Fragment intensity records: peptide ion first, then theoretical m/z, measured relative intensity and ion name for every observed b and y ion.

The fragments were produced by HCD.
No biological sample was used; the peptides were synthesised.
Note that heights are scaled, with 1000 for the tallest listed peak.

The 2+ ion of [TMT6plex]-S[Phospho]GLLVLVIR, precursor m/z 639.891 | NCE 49
Mz 175.119 Int 1000 = y1, Mz 288.203 Int 120 = y2, Mz 387.271 Int 80 = y3, Mz 500.355 Int 100 = y4, Mz 567.274 Int 200 = b3, Mz 599.424 Int 90 = y5, Mz 680.358 Int 230 = b4, Mz 712.508 Int 70 = y6,
Mz 779.427 Int 160 = b5, Mz 882.614 Int 80 = y8

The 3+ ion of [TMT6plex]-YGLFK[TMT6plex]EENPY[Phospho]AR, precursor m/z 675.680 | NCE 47
Mz 175.119 Int 1000 = y1, Mz 246.156 Int 210 = y2, Mz 393.234 Int 350 = b1, Mz 450.255 Int 570 = b2, Mz 489.186 Int 50 = y3, Mz 534.336 Int 240 = b5++, Mz 563.339 Int 450 = b3, Mz 586.238 Int 520 = y4,
Mz 598.858 Int 210 = b6++, Mz 663.379 Int 190 = b7++, Mz 700.281 Int 220 = y5, Mz 710.407 Int 210 = b4, Mz 720.400 Int 260 = b8++, Mz 829.324 Int 40 = y6, Mz 958.367 Int 30 = y7, Mz 1632.798 Int 70 = y11

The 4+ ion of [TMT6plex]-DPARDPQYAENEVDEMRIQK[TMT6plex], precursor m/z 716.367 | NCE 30
Mz 345.197 Int 1000 = b1, Mz 376.276 Int 333 = y1, Mz 392.711 Int 1000 = b5++, Mz 452.784 Int 833 = y5++, Mz 504.334 Int 167 = y2, Mz 517.305 Int 833 = y6++, Mz 624.353 Int 167 = y8++, Mz 686.838 Int 167 = b10++,
Mz 808.381 Int 167 = b12++, Mz 840.090 Int 833 = y19+++, Mz 845.935 Int 167 = y12++, Mz 915.429 Int 333 = b14++, Mz 979.950 Int 167 = b15++, Mz 1040.023 Int 500 = y15++

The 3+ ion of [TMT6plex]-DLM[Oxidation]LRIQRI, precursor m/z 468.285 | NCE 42
Mz 132.102 Int 50 = y1, Mz 208.634 Int 10 = y3++, Mz 288.203 Int 80 = y2, Mz 343.227 Int 190 = y5++, Mz 345.197 Int 1000 = b1, Mz 399.769 Int 90 = y6++, Mz 416.262 Int 580 = y3, Mz 437.755 Int 70 = b5++,
Mz 458.281 Int 820 = b2, Mz 473.287 Int 40 = y7++, Mz 494.297 Int 30 = b6++, Mz 529.346 Int 320 = y4, Mz 529.829 Int 10 = y8++, Mz 558.326 Int 50 = b7++, Mz 605.317 Int 90 = b3, Mz 718.401 Int 10 = b4

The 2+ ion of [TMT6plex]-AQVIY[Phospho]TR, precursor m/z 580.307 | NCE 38
Mz 175.119 Int 1000 = y1, Mz 276.167 Int 110 = y2, Mz 301.207 Int 500 = b1, Mz 429.266 Int 580 = b2, Mz 519.196 Int 160 = y3, Mz 528.334 Int 830 = b3, Mz 632.280 Int 220 = y4, Mz 641.418 Int 750 = b4,
Mz 731.349 Int 230 = y5, Mz 859.407 Int 110 = y6, Mz 884.448 Int 270 = b5

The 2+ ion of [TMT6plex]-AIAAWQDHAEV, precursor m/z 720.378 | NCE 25
Mz 301.207 Int 30 = b1, Mz 414.291 Int 30 = b2, Mz 455.225 Int 90 = y4, Mz 485.328 Int 30 = b3, Mz 556.366 Int 60 = b4, Mz 561.798 Int 550 = b8++, Mz 570.252 Int 50 = y5, Mz 597.317 Int 680 = b9++,
Mz 661.838 Int 1000 = b10++, Mz 698.310 Int 10 = y6, Mz 742.445 Int 60 = b5, Mz 870.503 Int 60 = b6, Mz 884.390 Int 10 = y7, Mz 985.530 Int 140 = b7, Mz 1026.464 Int 10 = y9, Mz 1122.589 Int 10 = b8

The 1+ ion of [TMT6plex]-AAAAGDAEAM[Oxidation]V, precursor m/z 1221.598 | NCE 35
Mz 265.122 Int 30 = y2, Mz 301.207 Int 410 = b1, Mz 336.159 Int 10 = y3, Mz 372.244 Int 580 = b2, Mz 443.282 Int 690 = b3, Mz 514.319 Int 400 = b4, Mz 571.340 Int 150 = b5, Mz 686.367 Int 1000 = b6,
Mz 757.404 Int 290 = b7, Mz 886.447 Int 450 = b8, Mz 957.484 Int 220 = b9

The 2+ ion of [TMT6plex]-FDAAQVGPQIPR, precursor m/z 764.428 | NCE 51
Mz 175.119 Int 330 = y1, Mz 272.172 Int 280 = y2, Mz 377.239 Int 160 = b1, Mz 385.256 Int 40 = y3, Mz 492.266 Int 1000 = b2, Mz 563.303 Int 620 = b3, Mz 610.367 Int 30 = y5, Mz 634.340 Int 510 = b4,
Mz 667.389 Int 40 = y6, Mz 762.398 Int 400 = b5, Mz 766.457 Int 20 = y7, Mz 861.467 Int 40 = b6, Mz 918.488 Int 50 = b7, Mz 1036.590 Int 20 = y10

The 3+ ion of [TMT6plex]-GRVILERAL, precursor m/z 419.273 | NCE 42
Mz 132.102 Int 325 = y1, Mz 203.139 Int 143 = y2, Mz 222.150 Int 870 = b2++, Mz 271.684 Int 117 = b3++, Mz 287.192 Int 234 = b1, Mz 328.226 Int 325 = b4++, Mz 359.240 Int 338 = y3, Mz 384.768 Int 312 = b5++,
Mz 443.293 Int 39 = b2, Mz 449.290 Int 559 = b6++, Mz 488.283 Int 1000 = y4, Mz 527.340 Int 39 = b7++, Mz 601.367 Int 1000 = y5, Mz 655.445 Int 39 = b4, Mz 714.451 Int 286 = y6, Mz 768.529 Int 39 = b5,
Mz 813.519 Int 130 = y7, Mz 897.572 Int 52 = b6

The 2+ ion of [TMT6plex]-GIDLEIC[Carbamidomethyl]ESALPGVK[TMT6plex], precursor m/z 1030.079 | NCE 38
Mz 287.192 Int 150 = b1, Mz 376.276 Int 490 = y1, Mz 400.276 Int 110 = b2, Mz 515.303 Int 620 = b3, Mz 532.366 Int 60 = y3, Mz 628.387 Int 150 = b4, Mz 629.418 Int 1000 = y4, Mz 742.502 Int 90 = y5,
Mz 757.429 Int 360 = b5, Mz 813.540 Int 20 = y6, Mz 870.513 Int 140 = b6, Mz 900.572 Int 40 = y7, Mz 1029.614 Int 30 = y8, Mz 1159.587 Int 60 = b8, Mz 1189.645 Int 30 = y9, Mz 1246.619 Int 70 = b9,
Mz 1302.729 Int 20 = y10, Mz 1317.656 Int 80 = b10, Mz 1430.740 Int 60 = b11, Mz 1431.771 Int 30 = y11

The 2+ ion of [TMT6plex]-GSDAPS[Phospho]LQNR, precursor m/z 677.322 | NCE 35
Mz 175.119 Int 1000 = y1, Mz 287.192 Int 40 = b1, Mz 289.162 Int 60 = y2, Mz 374.224 Int 40 = b2, Mz 417.220 Int 40 = y3, Mz 489.251 Int 930 = b3, Mz 530.305 Int 120 = y4, Mz 560.288 Int 310 = b4,
Mz 865.393 Int 30 = y7

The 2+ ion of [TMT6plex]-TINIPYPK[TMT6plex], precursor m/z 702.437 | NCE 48
Mz 331.218 Int 940 = b1, Mz 376.276 Int 330 = y1, Mz 444.302 Int 380 = b2, Mz 473.328 Int 1000 = y2, Mz 558.345 Int 800 = b3, Mz 636.392 Int 70 = y3, Mz 671.429 Int 90 = b4, Mz 733.445 Int 90 = y4

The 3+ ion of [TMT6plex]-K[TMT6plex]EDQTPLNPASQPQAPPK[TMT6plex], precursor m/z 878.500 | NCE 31
Mz 285.694 Int 100 = y3++, Mz 376.276 Int 200 = y1, Mz 416.252 Int 120 = b3++, Mz 433.768 Int 220 = y6++, Mz 473.328 Int 140 = y2, Mz 480.282 Int 20 = b4++, Mz 530.806 Int 120 = b5++, Mz 570.381 Int 1000 = y3,
Mz 579.332 Int 20 = b6++, Mz 587.428 Int 20 = b1, Mz 625.359 Int 90 = y10++, Mz 635.874 Int 150 = b7++, Mz 641.418 Int 270 = y4, Mz 692.895 Int 660 = b8++, Mz 716.471 Int 20 = b2, Mz 741.422 Int 80 = b9++,
Mz 769.477 Int 50 = y5, Mz 776.940 Int 240 = b10++, Mz 787.449 Int 10 = y13++, Mz 820.456 Int 170 = b11++, Mz 831.498 Int 120 = b3, Mz 866.530 Int 820 = y6, Mz 884.486 Int 260 = b12++, Mz 959.556 Int 50 = b4,
Mz 994.588 Int 40 = y7, Mz 997.041 Int 50 = b14++, Mz 1024.036 Int 20 = y17++, Mz 1032.560 Int 80 = b15++, Mz 1060.604 Int 180 = b5, Mz 1081.620 Int 80 = y8, Mz 1152.657 Int 20 = y9, Mz 1249.710 Int 70 = y10,
Mz 1270.741 Int 80 = b7, Mz 1384.784 Int 270 = b8, Mz 1552.874 Int 30 = b10, Mz 1639.906 Int 20 = b11, Mz 1767.964 Int 60 = b12

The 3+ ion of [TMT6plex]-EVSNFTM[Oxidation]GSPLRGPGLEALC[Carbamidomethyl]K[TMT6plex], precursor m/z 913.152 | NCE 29
Mz 359.213 Int 800 = b1, Mz 376.276 Int 600 = y1, Mz 458.281 Int 600 = b2, Mz 536.306 Int 400 = y2, Mz 545.313 Int 200 = b3, Mz 649.390 Int 200 = y3, Mz 659.356 Int 400 = b4, Mz 720.428 Int 400 = y4,
Mz 770.448 Int 400 = y12++, Mz 806.425 Int 400 = b5, Mz 842.474 Int 200 = y14++, Mz 849.470 Int 400 = y5, Mz 907.472 Int 1000 = b6, Mz 1116.628 Int 400 = y8, Mz 1140.588 Int 200 = y19++, Mz 1173.650 Int 600 = y9,
Mz 1198.561 Int 400 = b9